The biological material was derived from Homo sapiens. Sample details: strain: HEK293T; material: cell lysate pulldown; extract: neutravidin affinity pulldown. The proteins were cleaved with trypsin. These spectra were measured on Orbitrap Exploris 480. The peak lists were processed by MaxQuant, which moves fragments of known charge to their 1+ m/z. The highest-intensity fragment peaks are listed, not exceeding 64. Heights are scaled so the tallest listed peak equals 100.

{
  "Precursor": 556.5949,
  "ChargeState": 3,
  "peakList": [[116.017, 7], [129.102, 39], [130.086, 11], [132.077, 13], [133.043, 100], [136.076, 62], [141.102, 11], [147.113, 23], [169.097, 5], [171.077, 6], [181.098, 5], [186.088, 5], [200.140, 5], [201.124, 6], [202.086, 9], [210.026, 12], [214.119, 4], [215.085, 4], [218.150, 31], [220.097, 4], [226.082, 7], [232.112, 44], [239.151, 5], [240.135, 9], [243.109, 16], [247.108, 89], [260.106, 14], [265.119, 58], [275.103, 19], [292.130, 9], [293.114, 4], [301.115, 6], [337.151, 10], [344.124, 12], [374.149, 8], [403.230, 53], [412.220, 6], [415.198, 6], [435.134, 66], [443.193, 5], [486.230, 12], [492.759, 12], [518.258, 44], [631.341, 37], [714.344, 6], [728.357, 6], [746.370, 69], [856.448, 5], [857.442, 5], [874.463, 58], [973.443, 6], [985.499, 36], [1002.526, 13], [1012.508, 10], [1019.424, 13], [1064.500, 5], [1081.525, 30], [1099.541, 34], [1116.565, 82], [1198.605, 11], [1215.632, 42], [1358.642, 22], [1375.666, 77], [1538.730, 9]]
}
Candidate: EYC(+57.02)VNQKDLN(+0.98)GQAK
Posterior probability: 99%
Runners-up: none
Mods: carbamidomethylation on C3 and deamidation on N10 | Chemical formula: C69H110N20O26S | Explained intensity: 80% | Backbone bonds with an ion: 12 of 13 | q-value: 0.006 | Source protein: Ubiquitin carboxyl-terminal hydrolase 16 (USP16, Q9Y5T5) | Neutral mass: 1666.763 Da | Order not fixed by the main ion series: G11-Q12
Peak identities: 147.113 is y1, 218.150 is y2, 403.230 is y4, 518.258 is y5, 631.341 is y6, 746.370 is y7, 874.463 is y8, 1002.526 is y9, 1116.565 is y10, 1215.632 is y11, 1375.666 is y12, 1538.730 is y13, 293.114 is b2, 129.102 is y1-H2O, 130.086 is y1-NH3, 200.140 is y2-H2O, 201.124 is y2-NH3, 728.357 is y7-H2O, 856.448 is y8-H2O, 857.442 is y8-NH3, 985.499 is y9-NH3, 492.759 is y9-H2O^2, 1099.541 is y10-NH3, 1198.605 is y11-NH3, 1358.642 is y12-NH3, 275.103 is b2-H2O, 435.134 is b3-H2O, 1019.424 is b8-H2O, 265.119 is a2, 186.088 is int GQ, 214.119 is int VN, 232.112 is int C(+57.02)V-CO, 243.109 is int NQ, 260.106 is int C(+57.02)V, 301.115 is int N(+0.98)GQ, 374.149 is int C(+57.02)VN, 486.230 is int NQKD, 133.043 is imm. C(cam), 136.076 is imm. Y